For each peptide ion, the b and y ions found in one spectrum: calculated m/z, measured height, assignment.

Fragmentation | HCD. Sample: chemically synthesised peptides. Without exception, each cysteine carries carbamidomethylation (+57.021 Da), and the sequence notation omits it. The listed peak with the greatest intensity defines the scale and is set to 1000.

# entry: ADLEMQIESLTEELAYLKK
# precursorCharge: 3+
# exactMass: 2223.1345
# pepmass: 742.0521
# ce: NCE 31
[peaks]
147.113 [210] "y1"
187.071 [671] "b2"
275.208 [374] "y2"
300.155 [867] "b3"
368.242 [14] "y6^2+"
388.292 [317] "y3"
429.198 [562] "b4"
432.763 [14] "y7^2+"
497.284 [24] "y8^2+"
547.808 [130] "y9^2+"
551.355 [375] "y4"
560.238 [148] "b5"
604.350 [67] "y10^2+"
622.392 [324] "y5"
647.866 [207] "y11^2+"
688.297 [84] "b6"
712.388 [395] "y12^2+"
735.476 [215] "y6"
768.930 [630] "y13^2+"
801.381 [54] "b7"
832.959 [409] "y14^2+"
864.519 [234] "y7"
898.479 [1000] "y15^2+"
930.424 [25] "b8"
963.000 [519] "y16^2+"
993.562 [277] "y8"
1017.456 [14] "b9"
1019.542 [176] "y17^2+"
1077.056 [68] "y18^2+"
1094.609 [564] "y9"
1207.693 [167] "y10"
1294.725 [404] "y11"
1423.768 [381] "y12"
1536.852 [198] "y13"
1664.911 [11] "y14"
//

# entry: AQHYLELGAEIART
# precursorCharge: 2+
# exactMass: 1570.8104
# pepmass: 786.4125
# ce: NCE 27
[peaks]
200.103 [59] "b2"
276.167 [23] "y2"
337.162 [440] "b3"
347.204 [53] "y3"
460.288 [65] "y4"
500.225 [261] "b4"
589.330 [44] "y5"
613.309 [159] "b5"
613.314 [159] "b11^2+"
660.367 [68] "y6"
686.865 [1000] "y12^2+"
717.389 [336] "y7"
726.883 [82] "b13^2+"
742.352 [183] "b6"
750.894 [22] "y13^2+"
830.473 [245] "y8"
855.436 [106] "b7"
912.457 [26] "b8"
959.516 [343] "y9"
983.495 [22] "b9"
1072.600 [507] "y10"
1112.537 [28] "b10"
1225.621 [17] "b11"
1235.663 [404] "y11"
1296.658 [10] "b12"
1372.722 [131] "y12"
//

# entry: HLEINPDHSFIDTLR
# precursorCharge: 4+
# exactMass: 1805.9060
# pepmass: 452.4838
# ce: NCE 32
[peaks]
175.119 [403] "y1"
251.150 [945] "b2"
288.203 [243] "y2"
380.193 [728] "b3"
389.251 [832] "y3"
478.733 [184] "b8^2+"
493.277 [375] "b4"
494.764 [261] "y8^2+"
504.278 [1000] "y4"
522.249 [169] "b9^2+"
600.804 [210] "y10^2+"
607.320 [117] "b5"
617.362 [267] "y5"
764.430 [185] "y6"
819.400 [124] "b7"
851.462 [300] "y7"
988.521 [116] "y8"
//

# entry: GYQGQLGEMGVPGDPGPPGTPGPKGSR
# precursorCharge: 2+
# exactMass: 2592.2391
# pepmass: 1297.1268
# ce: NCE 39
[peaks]
175.119 [31] "y1"
221.092 [32] "b2"
319.172 [34] "y3"
349.151 [68] "b3"
406.172 [54] "b4"
534.231 [17] "b5"
544.320 [39] "y5"
601.342 [12] "y6"
602.825 [20] "y13^2+"
647.315 [15] "b6"
698.394 [214] "y7"
799.442 [24] "y8"
856.464 [18] "y9"
953.516 [50] "y10"
1030.515 [18] "y22^2+"
1050.569 [81] "y11"
1107.591 [24] "y12"
1120.509 [10] "b11"
1204.643 [1000] "y13"
1473.745 [123] "y16"
1629.834 [15] "y18"
//

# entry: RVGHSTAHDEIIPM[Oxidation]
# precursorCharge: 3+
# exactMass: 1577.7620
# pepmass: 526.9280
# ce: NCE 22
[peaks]
166.053 [55] "y1"
263.106 [916] "y2"
376.190 [11] "y3"
423.720 [6] "b8^2+"
481.234 [25] "b9^2+"
545.755 [165] "b10^2+"
602.297 [754] "b11^2+"
658.839 [1000] "b12^2+"
707.365 [6] "b13^2+"
709.374 [4] "b7"
846.433 [3] "b8"
1203.587 [4] "b11"
//